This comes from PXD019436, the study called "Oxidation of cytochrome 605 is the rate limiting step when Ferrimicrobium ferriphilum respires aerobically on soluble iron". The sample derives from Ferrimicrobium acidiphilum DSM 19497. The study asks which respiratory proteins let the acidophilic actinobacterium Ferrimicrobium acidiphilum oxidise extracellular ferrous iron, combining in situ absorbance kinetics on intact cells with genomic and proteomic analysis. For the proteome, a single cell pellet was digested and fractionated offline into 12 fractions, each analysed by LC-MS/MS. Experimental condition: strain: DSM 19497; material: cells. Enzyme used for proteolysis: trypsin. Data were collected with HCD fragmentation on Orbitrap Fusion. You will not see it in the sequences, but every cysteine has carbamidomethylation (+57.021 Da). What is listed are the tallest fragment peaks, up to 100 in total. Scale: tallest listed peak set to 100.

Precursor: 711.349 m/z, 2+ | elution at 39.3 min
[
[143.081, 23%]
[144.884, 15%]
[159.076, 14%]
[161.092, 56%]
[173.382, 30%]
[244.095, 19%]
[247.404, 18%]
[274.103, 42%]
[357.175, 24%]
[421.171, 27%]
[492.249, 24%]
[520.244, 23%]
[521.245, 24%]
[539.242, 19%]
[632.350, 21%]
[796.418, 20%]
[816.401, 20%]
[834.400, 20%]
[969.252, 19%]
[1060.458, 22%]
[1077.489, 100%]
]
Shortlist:
- SADFVNTVNEIAAA (very strong)
Mods: none
Elemental formula: C61H96N16O23
Theoretical neutral mass: 1420.6834 Da
Cleavages seen: 7 of 13
Source protein: Elongation factor Ts (tsf, A0A0D8FVW0)
Organism: Ferrimicrobium acidiphilum
Neutral mass: 1420.683 Da
Peaks accounted for: 143.081 = y2-H2O, 159.076 = b2, 161.092 = y2, 244.095 = NE internal, 274.103 = b3, 357.175 = NEI internal, 421.171 = b4, 492.249 = a5, 520.244 = b5, 834.400 = b8, 1060.458 = b10-NH3, 1077.489 = b10